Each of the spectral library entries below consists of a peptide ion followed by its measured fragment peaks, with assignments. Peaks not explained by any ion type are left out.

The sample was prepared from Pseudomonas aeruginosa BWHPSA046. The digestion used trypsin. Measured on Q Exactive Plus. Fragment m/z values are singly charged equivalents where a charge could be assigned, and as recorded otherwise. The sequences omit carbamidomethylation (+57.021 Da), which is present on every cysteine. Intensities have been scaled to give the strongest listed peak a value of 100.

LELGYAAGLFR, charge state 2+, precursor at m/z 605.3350
84.0452; 5 (Imm-E-H2O) / 86.0970; 100 (Imm-L/I) / 102.0553; 9 (Imm-E) / 120.0810; 17 (Imm-F) / 136.0757; 22 (Imm-Y) / 143.1181; 3 (internal LG-CO) / 171.1132; 3 (internal LG) / 175.1190; 13 (y1) / 215.1391; 61 (a2) / 225.1239; 2 (b2-H2O) /
235.1085; 3 (internal YA) / 243.1339; 67 (b2) / 292.1307; 4 (internal GYA) / 305.1608; 4 (y2-NH3) / 322.1879; 3 (y2) / 334.1774; 8 (internal LGY) / 356.2192; 3 (b3) / 463.2195; 3 (internal ELGY) / 492.2930; 21 (y4) / 563.3301; 28 (y5) /
634.3669; 54 (y6) / 797.4304; 22 (y7) / 854.4517; 94 (y8) / 967.5357; 96 (y9) / 1096.5746; 12 (y10)
Match probability: 0.99

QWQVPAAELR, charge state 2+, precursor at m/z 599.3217
84.0452; 8 (Imm-E-H2O) / 86.0970; 44 (Imm-L/I) / 101.0716; 12 (a1) / 159.0914; 6 (Imm-W) / 175.1187; 14 (y1) / 287.1518; 8 (a2) / 288.2030; 10 (y2) / 297.1313; 7 (b2-H2O) / 298.1176; 6 (b2-NH3) / 315.1454; 7 (b2) /
425.1930; 10 (b3-H2O) / 426.1777; 23 (b3-NH3) / 443.2063; 5 (b3) / 524.2603; 5 (b4-H2O) / 656.3724; 100 (y6) / 755.4385; 13 (y7) / 883.4999; 24 (y8)
Match probability: 0.99

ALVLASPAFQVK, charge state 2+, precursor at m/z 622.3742
86.0971; 100 (Imm-L/I) / 101.0717; 6 (Imm-Q) / 120.0811; 38 (Imm-F) / 129.1025; 17 (y1-H2O) / 147.1133; 10 (y1) / 157.1337; 40 (a2) / 185.1287; 75 (b2) / 185.1647; 20 (internal LV-CO) / 213.1600; 14 (internal LV) / 228.1348; 6 (internal QV) /
284.1969; 54 (b3) / 444.2224; 9 (internal PAFQ) / 521.3099; 9 (y4) / 543.2921; 7 (internal PAFQV) / 689.3989; 45 (y6) / 758.4197; 24 (y7-H2O) / 776.4312; 49 (y7) / 847.4670; 72 (y8) / 960.5530; 48 (y9)
Match probability: 0.99